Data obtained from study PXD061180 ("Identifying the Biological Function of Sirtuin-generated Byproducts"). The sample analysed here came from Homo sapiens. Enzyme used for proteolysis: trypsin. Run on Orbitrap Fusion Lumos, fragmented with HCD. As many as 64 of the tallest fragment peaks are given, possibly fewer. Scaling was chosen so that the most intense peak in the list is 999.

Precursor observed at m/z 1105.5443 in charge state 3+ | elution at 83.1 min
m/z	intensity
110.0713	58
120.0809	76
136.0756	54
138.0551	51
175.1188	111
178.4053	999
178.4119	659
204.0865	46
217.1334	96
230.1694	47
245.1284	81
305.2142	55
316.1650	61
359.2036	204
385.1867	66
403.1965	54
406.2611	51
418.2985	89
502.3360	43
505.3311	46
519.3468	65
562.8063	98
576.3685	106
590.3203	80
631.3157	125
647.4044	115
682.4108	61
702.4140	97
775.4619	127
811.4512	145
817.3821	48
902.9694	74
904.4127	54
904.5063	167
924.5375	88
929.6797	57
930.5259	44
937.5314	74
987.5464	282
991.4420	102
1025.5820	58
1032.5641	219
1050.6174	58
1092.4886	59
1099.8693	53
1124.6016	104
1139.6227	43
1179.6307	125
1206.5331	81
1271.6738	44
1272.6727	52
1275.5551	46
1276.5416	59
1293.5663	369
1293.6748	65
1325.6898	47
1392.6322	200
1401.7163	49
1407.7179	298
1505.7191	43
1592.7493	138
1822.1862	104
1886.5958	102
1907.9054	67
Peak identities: 175.12 y1, 359.20 y3, 631.32 y6, 316.17 y6++, 817.38 y8, 904.41 y9, 991.44 y10, 1092.49 y11, 1206.53 y12, 1293.57 y13, 1392.63 y14, 1505.72 y15, 1592.75 y16, 1907.91 y19, 418.30 b1, 505.33 b2, 576.37 b3, 647.40 b4, 775.46 b5, 904.51 b6, 1032.56 b7, 1179.63 b8, 1293.67 b10, 1407.72 b11, 1275.56 y13-H2O, 1276.54 y13-NH3, 1099.87 prec-NH3+++, 217.13 internal PF-CO, 245.13 internal PF, 403.20 internal PFAS, 120.08 imm(F), 305.21 whole tag
Proposed sequence: [TMTpro]-LSAAQEQFGGNPFASLVSNTSSGEGSQPSR
Est. probability: 0.99
Modifications: a TMTpro tag on the N-terminus | Taxon: Homo sapiens | Precursor neutral mass: 3313.611 Da | Cleavage: one end was not made by the enzyme